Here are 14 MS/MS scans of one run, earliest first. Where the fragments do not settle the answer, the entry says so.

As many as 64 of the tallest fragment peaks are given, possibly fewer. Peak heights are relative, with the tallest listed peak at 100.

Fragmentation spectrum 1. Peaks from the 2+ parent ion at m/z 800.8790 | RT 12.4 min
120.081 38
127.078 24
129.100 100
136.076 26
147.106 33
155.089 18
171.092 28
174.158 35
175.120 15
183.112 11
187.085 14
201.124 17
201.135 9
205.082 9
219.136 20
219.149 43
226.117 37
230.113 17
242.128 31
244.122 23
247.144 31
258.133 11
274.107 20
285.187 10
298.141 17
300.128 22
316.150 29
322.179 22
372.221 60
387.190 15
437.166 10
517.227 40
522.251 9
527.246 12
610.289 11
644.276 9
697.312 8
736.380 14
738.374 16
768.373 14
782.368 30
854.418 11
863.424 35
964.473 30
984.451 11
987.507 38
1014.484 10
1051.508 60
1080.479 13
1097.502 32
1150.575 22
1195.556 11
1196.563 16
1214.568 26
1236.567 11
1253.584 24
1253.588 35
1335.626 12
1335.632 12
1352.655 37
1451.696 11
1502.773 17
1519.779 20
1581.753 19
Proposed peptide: LSDAYSTGSSLM(ox)PQK
Confidence: 99%
Order not fixed by the main ion series: L1-S2, G8-M12, P13-K15
Fragment ions:
ion	m/z
y3	372.221
y8	863.424
y9	964.473
y10	1051.508
y11	1214.568
b2	201.124
b3	316.150
b4	387.190
y10-CH4SO	987.507
y11-CH4SO	1150.575
y11-H2O	1196.563
b2-H2O	183.112
b3-H2O	298.141
internal SDAY	437.166
imm(Y)	136.076

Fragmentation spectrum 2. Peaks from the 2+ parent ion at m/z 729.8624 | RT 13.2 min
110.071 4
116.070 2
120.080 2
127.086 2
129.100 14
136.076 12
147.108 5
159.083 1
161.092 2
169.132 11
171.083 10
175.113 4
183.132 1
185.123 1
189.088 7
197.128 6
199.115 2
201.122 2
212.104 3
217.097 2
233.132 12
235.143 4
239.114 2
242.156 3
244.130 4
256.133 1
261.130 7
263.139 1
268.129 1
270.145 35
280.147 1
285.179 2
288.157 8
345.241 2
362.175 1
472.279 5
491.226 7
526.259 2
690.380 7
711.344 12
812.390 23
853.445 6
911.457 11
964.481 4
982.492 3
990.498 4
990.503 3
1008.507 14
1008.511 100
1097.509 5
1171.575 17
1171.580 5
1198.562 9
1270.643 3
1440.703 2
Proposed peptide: STVYPVTGQTYSR
Confidence: 99%
Order not fixed by the main ion series: S1-T2, G8-Q9, T10-R13
Fragment ions:
ion	m/z
y4	526.259
y6	711.344
y7	812.390
y8	911.457
y9	1008.511
y10	1171.575
y11	1270.643
b2	189.088
b3	288.157
y9-H2O	990.498
b3-H2O	270.145
a2	161.092
internal PV-CO	169.132
internal PV	197.128
internal TV	201.122
internal VY-CO	235.143
internal VY	263.139
imm(Y)	136.076

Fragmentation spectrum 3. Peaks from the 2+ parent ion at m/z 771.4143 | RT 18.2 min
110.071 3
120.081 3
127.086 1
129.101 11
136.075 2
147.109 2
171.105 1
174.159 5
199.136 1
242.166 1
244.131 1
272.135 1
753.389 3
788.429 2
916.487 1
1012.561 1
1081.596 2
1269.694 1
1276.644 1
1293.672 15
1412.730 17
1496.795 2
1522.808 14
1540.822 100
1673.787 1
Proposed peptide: RDGSLPWIRPDTK at M+1
Confidence: 80%
Also possible: RDGSLPWLRPDTK at M+1 (prob. 10%)
Fragment ions, taking the likeliest candidate:
ion	m/z
y8	1012.561
y11	1269.694
b2	272.135
b9	1081.596
b11	1293.672
y1-H2O	129.101
b11-NH3	1276.644
precursor	1540.822

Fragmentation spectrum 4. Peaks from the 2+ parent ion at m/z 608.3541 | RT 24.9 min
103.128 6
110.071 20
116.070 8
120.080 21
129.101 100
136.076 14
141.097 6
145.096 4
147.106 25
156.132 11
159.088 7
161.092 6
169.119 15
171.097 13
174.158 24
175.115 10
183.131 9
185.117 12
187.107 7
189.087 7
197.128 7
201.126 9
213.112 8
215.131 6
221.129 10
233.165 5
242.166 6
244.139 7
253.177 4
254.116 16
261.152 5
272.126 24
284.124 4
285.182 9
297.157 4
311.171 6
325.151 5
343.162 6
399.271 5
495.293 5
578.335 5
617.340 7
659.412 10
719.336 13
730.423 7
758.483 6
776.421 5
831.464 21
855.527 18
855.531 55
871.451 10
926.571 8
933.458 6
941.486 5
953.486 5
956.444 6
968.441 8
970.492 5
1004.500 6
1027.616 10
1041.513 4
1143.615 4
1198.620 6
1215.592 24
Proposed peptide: STTAPVNIATLK
Confidence: 90%
Order not fixed by the main ion series: S1-T2, N7-K12
Fragment ions:
ion	m/z
y6	659.412
y7	758.483
y8	855.531
y9	926.571
y10	1027.616
b2	189.087
b3-H2O	272.126
b4-H2O	343.162
a2	161.092

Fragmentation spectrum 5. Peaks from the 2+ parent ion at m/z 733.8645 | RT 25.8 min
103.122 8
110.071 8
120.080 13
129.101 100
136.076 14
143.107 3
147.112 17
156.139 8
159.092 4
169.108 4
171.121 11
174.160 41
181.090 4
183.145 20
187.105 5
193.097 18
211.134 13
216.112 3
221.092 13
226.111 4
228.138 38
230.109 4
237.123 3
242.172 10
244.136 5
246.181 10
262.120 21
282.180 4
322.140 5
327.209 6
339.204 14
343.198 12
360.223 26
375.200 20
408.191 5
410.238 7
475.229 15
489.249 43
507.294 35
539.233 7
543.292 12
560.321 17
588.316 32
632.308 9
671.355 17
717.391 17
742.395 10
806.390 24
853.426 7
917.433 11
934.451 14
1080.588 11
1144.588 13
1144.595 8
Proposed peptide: GYTPLQAPVMM(ox)NK at M+1
Confidence: 95%
Order not fixed by the main ion series: G1-Y2, P4-L5, A7-V9, M11-N12
Fragment ions:
ion	m/z
y1	147.112
y3	408.191
y4	539.233
y7	806.390
y8	934.451
y10	1144.588
b2	221.092
b3	322.140
y1-H2O	129.101
y6-CH4SO	671.355
y7-CH4SO	742.395
y10-CH4SO	1080.588
a2	193.097
imm(Y)	136.076

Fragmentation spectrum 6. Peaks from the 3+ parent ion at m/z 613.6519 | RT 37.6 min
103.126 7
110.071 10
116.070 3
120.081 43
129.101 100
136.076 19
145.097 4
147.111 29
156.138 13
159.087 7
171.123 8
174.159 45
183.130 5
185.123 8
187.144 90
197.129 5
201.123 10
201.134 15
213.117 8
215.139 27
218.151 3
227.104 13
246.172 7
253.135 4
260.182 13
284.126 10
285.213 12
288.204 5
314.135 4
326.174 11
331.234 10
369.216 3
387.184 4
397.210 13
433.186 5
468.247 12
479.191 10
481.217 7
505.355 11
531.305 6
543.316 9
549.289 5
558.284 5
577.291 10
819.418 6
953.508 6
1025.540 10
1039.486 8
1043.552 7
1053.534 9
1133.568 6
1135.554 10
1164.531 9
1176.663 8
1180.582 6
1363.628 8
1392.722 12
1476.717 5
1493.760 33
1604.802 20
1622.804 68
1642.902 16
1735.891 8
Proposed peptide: TLETSEDRDLFAQALK at M+2
Confidence: 80%
Fragment ions:
ion	m/z
y1	147.111
y3	331.234
y9++	531.305
y12	1392.722
y13	1493.760
y14	1622.804
y15	1735.891
b2	215.139
y1-H2O	129.101
y14-H2O	1604.802
b2-H2O	197.129
b3-H2O	326.174
a2	187.144
imm(F)	120.081

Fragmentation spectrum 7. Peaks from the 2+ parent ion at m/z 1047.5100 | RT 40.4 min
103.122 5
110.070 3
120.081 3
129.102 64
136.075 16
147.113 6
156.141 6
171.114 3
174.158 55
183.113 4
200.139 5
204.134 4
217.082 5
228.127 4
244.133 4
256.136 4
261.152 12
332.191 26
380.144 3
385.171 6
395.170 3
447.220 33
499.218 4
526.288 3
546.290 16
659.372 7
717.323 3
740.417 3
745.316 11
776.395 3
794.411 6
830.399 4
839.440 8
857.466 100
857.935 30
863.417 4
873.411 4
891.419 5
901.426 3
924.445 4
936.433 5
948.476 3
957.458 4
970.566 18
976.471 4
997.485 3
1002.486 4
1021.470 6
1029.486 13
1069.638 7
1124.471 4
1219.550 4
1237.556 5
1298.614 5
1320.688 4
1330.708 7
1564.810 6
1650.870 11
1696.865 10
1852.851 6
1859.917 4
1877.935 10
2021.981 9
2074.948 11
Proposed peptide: TDYPGTENM(ox)VIPTIVN(deam)AGGK
Confidence: 95%
Order not fixed by the main ion series: T1-D2, P4-E7, N8-M9, P12-T13
Fragment ions:
ion	m/z
y1	147.113
y2	204.134
y3	261.152
y4	332.191
y5	447.220
y6	546.290
y7	659.372
y9	857.466
y10	970.566
y11	1069.638
y13	1330.708
y17++	857.935
y18	1877.935
b2	217.082
b3	380.144
b10	1124.471
b11	1237.556
y1-H2O	129.102
y3-NH3	244.133
y17-CH4SO	1650.870
y17-H2O	1696.865
y18-H2O	1859.917
b11-H2O	1219.550
internal PGTE	385.171
internal PGTEN	499.218
internal PTIVN(deam)	526.288
imm(Y)	136.075

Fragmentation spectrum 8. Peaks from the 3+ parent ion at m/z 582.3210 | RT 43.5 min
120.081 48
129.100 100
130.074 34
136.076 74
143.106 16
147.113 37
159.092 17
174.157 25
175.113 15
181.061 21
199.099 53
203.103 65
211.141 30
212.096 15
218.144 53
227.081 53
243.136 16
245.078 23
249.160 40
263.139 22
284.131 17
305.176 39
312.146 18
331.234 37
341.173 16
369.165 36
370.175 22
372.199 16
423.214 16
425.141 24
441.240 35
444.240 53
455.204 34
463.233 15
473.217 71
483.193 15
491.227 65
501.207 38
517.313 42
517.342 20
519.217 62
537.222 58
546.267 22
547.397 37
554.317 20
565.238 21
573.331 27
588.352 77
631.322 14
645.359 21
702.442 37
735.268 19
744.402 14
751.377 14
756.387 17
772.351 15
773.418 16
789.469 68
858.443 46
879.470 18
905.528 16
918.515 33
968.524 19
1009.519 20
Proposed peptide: ERFPTLNIQVDGGLGK at M+1
Confidence: 85%
Order not fixed by the main ion series: E1-T5, V10-G15
Fragment ions:
ion	m/z
y1	147.113
y7	645.359
y8	773.418
b5	631.322
b6	744.402
b7	858.443
y8-NH3	756.387
imm(F)	120.081

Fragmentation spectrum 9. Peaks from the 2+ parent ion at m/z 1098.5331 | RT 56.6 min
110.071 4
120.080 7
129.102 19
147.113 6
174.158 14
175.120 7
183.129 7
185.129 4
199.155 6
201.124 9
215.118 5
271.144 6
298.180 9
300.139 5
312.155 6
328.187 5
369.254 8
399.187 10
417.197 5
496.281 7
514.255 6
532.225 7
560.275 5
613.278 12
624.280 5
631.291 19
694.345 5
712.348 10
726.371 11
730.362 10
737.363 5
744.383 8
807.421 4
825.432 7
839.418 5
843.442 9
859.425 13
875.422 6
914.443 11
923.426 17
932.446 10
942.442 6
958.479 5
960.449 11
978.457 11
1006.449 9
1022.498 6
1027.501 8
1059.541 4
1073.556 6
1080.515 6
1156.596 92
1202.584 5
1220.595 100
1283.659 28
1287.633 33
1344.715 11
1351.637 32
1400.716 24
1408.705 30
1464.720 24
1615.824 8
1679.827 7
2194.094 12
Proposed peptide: VTESVDVLMPTVGEITGGSM(ox)R at M+2
Confidence: 90%
Order not fixed by the main ion series: V1-T2, E3-S4, V5-D6, P10-T11, G13-E14, T16-M20
Fragment ions:
ion	m/z
y1	175.120
y6	624.280
y7	737.363
y9	923.426
y10	1022.498
y12	1220.595
y13	1351.637
y14	1464.720
b2	201.124
b4	417.197
b6	631.291
b7	730.362
b8	843.442
y9-CH4SO	859.425
y11-CH4SO	1059.541
y12-CH4SO	1156.596
y12-H2O	1202.584
y13-CH4SO	1287.633
y14-CH4SO	1400.716
b3-H2O	312.155
b4-H2O	399.187
b6-H2O	613.278
b7-H2O	712.348
b8-H2O	825.432
internal DVL	328.187

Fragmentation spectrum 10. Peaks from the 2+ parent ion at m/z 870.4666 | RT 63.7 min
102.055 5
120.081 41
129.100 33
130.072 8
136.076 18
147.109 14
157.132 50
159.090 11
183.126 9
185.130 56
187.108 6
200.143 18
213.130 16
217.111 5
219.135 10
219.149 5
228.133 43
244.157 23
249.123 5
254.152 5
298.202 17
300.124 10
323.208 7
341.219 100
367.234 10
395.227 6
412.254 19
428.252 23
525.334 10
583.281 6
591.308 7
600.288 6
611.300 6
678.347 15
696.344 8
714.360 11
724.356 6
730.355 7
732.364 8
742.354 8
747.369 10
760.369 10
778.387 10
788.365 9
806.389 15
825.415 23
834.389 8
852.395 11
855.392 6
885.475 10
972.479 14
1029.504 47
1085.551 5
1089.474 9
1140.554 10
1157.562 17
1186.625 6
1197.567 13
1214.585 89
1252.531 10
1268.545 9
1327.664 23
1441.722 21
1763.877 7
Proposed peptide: AILNLGQGFFSYSPPK at M+1
Confidence: 99%
Order not fixed by the main ion series: A1-I2, P14-K16
Fragment ions:
ion	m/z
y3	341.219
y4	428.252
y5	591.308
y6	678.347
y7	825.415
y8	972.479
y9	1029.504
y10	1157.562
y11	1214.585
y12	1327.664
y13	1441.722
b2	185.130
b4	412.254
b5	525.334
y3-H2O	323.208
y10-NH3	1140.554
y11-NH3	1197.567
b4-NH3	395.227
a2	157.132
internal LN	228.133
imm(F)	120.081
imm(Y)	136.076

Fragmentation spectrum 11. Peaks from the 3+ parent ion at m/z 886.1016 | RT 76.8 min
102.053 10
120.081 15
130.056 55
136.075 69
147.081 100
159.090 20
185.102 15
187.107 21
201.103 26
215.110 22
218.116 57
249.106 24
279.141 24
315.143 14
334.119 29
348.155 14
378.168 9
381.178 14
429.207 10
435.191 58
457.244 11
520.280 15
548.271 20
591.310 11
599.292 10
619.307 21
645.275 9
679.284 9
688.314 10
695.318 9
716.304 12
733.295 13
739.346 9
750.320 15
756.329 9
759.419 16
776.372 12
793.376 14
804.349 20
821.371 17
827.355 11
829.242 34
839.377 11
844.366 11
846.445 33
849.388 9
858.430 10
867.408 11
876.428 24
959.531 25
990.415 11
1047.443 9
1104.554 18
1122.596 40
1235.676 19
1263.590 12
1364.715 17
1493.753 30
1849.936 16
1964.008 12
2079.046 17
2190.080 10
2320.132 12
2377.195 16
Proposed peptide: M(ox)EGLEDLENLEELYLSHNFITK at M+3
Confidence: 98%
Order not fixed by the main ion series: M1-E2, L4-L7, E8-N9, H17-K22
Fragment ions:
ion	m/z
y6	759.419
y7	846.445
y8	959.531
y9	1122.596
y10	1235.676
y11	1364.715
y12	1493.753
y15	1849.936
y19	2320.132
y20	2377.195
b7	804.349
b9	1047.443
y18-NH3	2190.080
imm(F)	120.081
imm(Y)	136.075

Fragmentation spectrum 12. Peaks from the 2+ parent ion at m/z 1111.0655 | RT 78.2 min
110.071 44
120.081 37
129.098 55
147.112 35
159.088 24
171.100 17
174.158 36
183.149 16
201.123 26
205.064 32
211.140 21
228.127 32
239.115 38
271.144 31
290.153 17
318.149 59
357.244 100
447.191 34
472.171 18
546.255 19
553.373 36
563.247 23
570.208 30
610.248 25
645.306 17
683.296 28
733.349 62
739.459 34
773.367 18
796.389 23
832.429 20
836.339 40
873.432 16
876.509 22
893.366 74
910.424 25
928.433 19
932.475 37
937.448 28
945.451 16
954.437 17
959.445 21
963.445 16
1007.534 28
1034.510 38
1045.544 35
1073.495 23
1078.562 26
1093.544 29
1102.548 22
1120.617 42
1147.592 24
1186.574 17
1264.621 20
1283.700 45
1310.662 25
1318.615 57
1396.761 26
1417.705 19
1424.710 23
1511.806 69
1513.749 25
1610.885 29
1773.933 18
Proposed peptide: M(ox)GLEYVDLYLMHWPVPLK at M+1
Confidence: 99%
Order not fixed by the main ion series: M1-G2, P14-V15, P16-L17
Fragment ions:
ion	m/z
y1	147.112
y3	357.244
y5	553.373
y6	739.459
y7	876.509
y8	1007.534
y9	1120.617
y10	1283.700
y11	1396.761
y12	1511.806
y13	1610.885
y14	1773.933
b2	205.064
b3	318.149
b4	447.191
b5	610.248
b8	937.448
b5-CH4SO	546.255
b8-CH4SO	873.432
a3	290.153
precursor-CH4SO++	1078.562
imm(H)	110.071

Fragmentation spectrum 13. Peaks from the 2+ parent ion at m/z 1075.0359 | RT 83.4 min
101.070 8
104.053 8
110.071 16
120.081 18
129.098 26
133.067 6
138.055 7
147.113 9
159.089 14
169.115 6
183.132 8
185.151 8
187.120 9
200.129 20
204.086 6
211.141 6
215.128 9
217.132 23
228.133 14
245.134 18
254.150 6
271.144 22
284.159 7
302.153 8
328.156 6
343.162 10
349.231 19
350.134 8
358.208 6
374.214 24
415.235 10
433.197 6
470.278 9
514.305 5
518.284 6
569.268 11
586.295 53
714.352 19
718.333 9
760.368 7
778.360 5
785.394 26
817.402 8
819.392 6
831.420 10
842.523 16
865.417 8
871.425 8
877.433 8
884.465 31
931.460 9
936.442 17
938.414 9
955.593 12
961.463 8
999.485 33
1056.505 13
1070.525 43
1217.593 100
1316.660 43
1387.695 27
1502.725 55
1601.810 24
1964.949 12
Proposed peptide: MLIGMVDAVFADVAQPDQAR at M+2
Confidence: 99%
Order not fixed by the main ion series: M1-L2, I3-G4, P16-D17, Q18-R20
Fragment ions:
ion	m/z
y3	374.214
y5	586.295
y6	714.352
y7	785.394
y8	884.465
y9	999.485
y10	1070.525
y11	1217.593
y12	1316.660
y13	1387.695
y14	1502.725
y15	1601.810
b2	245.134
b4	415.235
b7	760.368
b8	831.420
y5-NH3	569.268
internal IGM	302.153
imm(Q)	101.070
imm(M)	104.053
imm(F)	120.081

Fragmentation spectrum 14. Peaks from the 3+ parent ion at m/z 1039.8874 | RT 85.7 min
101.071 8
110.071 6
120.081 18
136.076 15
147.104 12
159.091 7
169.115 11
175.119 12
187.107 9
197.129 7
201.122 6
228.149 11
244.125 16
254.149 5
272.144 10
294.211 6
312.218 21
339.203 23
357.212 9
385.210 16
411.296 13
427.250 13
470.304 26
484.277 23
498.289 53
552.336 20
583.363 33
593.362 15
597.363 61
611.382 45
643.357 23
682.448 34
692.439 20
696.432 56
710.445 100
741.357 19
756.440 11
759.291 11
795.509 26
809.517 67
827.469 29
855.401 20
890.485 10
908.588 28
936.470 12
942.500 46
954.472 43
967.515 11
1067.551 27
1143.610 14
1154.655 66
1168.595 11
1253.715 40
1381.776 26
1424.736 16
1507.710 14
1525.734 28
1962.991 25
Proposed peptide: HTM(ox)EIINVLTDQNPLQVIVDAIINSGPR at M+1
Confidence: 98%
Order not fixed by the main ion series: H1-I6, D11-N13, P14-L15, I18-V19, I23-P27
Fragment ions:
ion	m/z
y1	175.119
y6	643.357
y7	756.440
y8	827.469
y9	942.500
y11	1154.655
y12	1253.715
y13	1381.776
b6	741.357
b7	855.401
b8	954.472
b9	1067.551
b10	1168.595
b13	1525.734
b17	1962.991
b8-H2O	936.470
b13-H2O	1507.710
internal PLQ	339.203
imm(Q)	101.071
imm(H)	110.071

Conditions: Proteins were cut into peptides with trypsin.